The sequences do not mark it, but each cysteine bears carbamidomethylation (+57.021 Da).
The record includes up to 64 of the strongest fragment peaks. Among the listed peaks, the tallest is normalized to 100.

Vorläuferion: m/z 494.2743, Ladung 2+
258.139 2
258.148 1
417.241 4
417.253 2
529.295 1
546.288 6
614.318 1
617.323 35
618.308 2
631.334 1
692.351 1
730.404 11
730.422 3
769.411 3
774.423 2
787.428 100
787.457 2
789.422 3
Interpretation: SIGLAELER
ID confidence: 0.99
Modified residues: none | Elemental formula: C42H74N12O15 | Calculated mass: 986.5397 Da | Precursor mass error: -5.7 ppm | Intensity explained: 88% | Bond coverage: 5 of 8 | Precursor neutral mass: 986.534 Da | Cleavage: one end was not made by the enzyme
Identified fragments:
258.139 2 <n/a>
258.148 1 <b3>
417.241 4 <y3>
417.253 2 <n/a>
529.295 1 <n/a>
546.288 6 <y4>
614.318 1 <n/a>
617.323 35 <y5>
618.308 2 <n/a>
631.334 1 <n/a>
692.351 1 <n/a>
730.404 11 <y6>
730.422 3 <n/a>
769.411 3 <y7-H2O>
774.423 2 <n/a>
787.428 100 <y7>
787.457 2 <n/a>
789.422 3 <n/a>

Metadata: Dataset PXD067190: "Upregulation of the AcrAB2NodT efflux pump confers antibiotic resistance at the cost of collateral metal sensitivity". Sampled organism(s): Caulobacter vibrioides. Exponential cultures treated 1 h with 190 µM CuSO4, fixed in paraformaldehyde, lysed by cell disruption with SDS; FASP digestion; nanoElute C18 nano-LC on timsTOF Pro with PASEF acquisition. Conditions of this sample: material: whole cells (total protein fraction). The protease here was trypsin. Source instrument: timsTOF Pro.